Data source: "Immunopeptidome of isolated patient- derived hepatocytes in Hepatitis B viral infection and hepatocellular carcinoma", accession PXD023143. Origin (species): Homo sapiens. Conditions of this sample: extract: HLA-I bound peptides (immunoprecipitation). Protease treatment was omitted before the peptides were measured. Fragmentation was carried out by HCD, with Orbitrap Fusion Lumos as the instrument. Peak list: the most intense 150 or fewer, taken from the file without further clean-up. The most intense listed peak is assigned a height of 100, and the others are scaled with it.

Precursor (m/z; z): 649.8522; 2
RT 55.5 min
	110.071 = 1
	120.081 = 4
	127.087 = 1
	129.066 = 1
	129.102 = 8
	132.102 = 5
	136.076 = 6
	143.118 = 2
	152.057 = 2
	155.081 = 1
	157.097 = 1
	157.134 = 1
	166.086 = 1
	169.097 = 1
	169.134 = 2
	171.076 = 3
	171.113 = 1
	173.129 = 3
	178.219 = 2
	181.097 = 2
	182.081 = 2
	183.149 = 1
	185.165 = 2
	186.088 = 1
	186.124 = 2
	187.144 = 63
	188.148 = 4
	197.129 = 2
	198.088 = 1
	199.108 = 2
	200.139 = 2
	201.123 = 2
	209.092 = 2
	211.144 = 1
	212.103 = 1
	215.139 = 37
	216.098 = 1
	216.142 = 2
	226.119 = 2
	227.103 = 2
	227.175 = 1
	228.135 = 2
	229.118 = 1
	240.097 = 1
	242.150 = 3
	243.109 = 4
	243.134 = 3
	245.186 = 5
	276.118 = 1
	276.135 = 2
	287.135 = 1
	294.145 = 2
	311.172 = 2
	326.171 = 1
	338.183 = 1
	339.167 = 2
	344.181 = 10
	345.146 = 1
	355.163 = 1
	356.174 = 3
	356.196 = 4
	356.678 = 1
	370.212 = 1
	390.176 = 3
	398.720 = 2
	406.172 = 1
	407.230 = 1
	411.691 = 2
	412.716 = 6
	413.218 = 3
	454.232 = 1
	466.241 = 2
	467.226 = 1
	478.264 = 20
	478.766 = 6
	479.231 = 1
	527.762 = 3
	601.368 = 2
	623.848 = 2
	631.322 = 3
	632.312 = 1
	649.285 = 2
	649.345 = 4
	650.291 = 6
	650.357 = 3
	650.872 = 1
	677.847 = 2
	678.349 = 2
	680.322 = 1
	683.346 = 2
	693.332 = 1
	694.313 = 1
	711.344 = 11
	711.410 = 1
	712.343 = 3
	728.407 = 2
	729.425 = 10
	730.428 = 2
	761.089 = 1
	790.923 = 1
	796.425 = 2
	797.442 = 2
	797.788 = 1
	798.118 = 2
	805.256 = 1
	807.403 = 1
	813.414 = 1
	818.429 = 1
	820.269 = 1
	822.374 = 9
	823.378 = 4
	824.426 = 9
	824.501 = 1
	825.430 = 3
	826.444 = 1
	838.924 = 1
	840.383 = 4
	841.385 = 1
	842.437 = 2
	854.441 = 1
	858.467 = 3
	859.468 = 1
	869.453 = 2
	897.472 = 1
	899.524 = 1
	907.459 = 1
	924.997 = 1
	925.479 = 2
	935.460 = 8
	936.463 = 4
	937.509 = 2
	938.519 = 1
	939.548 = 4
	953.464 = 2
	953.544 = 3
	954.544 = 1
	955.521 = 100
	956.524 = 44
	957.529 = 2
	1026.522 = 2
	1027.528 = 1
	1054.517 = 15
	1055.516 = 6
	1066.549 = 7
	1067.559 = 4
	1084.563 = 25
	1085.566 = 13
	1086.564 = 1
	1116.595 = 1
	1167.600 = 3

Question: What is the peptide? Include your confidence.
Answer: TLEPEQRAEII, 0.99

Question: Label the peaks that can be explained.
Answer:
* 132.10 = y1
* 187.14 = a2
* 188.15 = a2 13C
* 197.13 = b2-H2O
* 199.11 = EP-CO internal
* 209.09 = EP-H2O internal
* 215.14 = b2
* 216.14 = b2 13C
* 227.10 = EP internal
* 227.18 = y2-H2O
* 243.13 = LE internal
* 245.19 = y2
* 326.17 = b3-H2O
* 344.18 = b3
* 355.16 = PEQ internal
* 454.23 = b8-H2O²⁺
* 478.26 = y8²⁺
* 478.77 = y8²⁺ 13C
* 527.76 = b9²⁺
* 601.37 = y5
* 680.32 = b6-H2O
* 711.34 = PEQRAE internal
* 711.41 = y6-H2O
* 712.34 = PEQRAE internal 13C
* 729.43 = y6
* 730.43 = y6 13C
* 826.44 = a7
* 854.44 = b7
* 858.47 = y7
* 859.47 = y7 13C
* 907.46 = b8-H2O
* 925.48 = b8
* 937.51 = y8-H2O
* 938.52 = y8-H2O 13C
* 955.52 = y8
* 956.52 = y8 13C
* 957.53 = y8 13C2
* 1026.52 = a9
* 1027.53 = a9 13C
* 1054.52 = b9
* 1055.52 = b9 13C
* 1066.55 = y9-H2O
* 1067.56 = y9-H2O 13C
* 1084.56 = y9
* 1085.57 = y9 13C
* 1086.56 = y9 13C2
* 1167.60 = b10

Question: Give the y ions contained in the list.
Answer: y1, y2, y5, y6, y7, y8 and y9.

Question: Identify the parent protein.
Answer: Delta-1-pyrroline-5-carboxylate synthase (ALDH18A1, P54886), residues 379 to 389.

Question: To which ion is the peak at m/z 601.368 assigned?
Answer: Identity of m/z 601.368: y5 - the last 5 residues (RAEII), charge 1+.

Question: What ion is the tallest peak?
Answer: You are looking at y8 at m/z 955.521, which corresponds to the last 8 residues (PEQRAEII), charge 1+.